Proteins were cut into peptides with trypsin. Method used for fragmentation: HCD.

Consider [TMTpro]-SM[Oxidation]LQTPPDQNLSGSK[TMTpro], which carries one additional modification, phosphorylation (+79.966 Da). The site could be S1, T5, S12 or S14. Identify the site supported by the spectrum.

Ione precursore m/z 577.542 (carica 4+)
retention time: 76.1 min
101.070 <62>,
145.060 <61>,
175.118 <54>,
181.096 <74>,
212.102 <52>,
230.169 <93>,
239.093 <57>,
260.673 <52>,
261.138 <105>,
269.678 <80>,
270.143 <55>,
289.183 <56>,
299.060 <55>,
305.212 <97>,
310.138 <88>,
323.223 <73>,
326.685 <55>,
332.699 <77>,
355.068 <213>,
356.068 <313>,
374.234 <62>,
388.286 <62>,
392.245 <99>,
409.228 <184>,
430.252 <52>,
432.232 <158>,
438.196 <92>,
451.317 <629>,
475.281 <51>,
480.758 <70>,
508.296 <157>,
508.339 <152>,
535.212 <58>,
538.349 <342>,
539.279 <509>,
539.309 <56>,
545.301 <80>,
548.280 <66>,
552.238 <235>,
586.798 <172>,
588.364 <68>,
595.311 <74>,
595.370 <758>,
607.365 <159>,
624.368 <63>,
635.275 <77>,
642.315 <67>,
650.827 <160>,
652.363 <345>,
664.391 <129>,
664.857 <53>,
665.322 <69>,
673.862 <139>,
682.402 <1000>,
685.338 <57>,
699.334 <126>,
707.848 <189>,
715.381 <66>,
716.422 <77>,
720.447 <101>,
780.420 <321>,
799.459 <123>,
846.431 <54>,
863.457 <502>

T5 carries the modification: [TMTpro]-SM[Oxidation]LQT[Phospho]PPDQNLSGSK[TMTpro]. Looking at b2 at 539.279, b3 at 652.363 and b4 at 780.420, the match is with T5, not with S1. Compatible with y10++ at 673.862 and y4 at 682.402: T5. Not compatible: S12. Looking at y2 at 538.349, y3 at 595.370 and y4 at 682.402, the match is with T5, not with S14.

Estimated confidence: 99%
Ions assigned:
451.32  y1
538.35  y2
269.68  y2++
595.37  y3
682.40  y4
673.86  y10++
392.25  b1
539.28  b2
652.36  b3
780.42  b4
260.67  y2-H2O++
289.18  y3-H2O++
664.39  y4-H2O
332.70  y4-H2O++
664.86  y10-H2O++
715.38  y11-H3PO4++
475.28  b2-CH4SO
588.36  b3-CH4SO
716.42  b4-CH4SO
863.46  b5-H3PO4
624.37  a3
145.06  internal SG
310.14  internal PPD
438.20  internal PPDQ
552.24  internal PPDQN
665.32  internal PPDQNL
101.07  Imm-Q
305.21  intact tag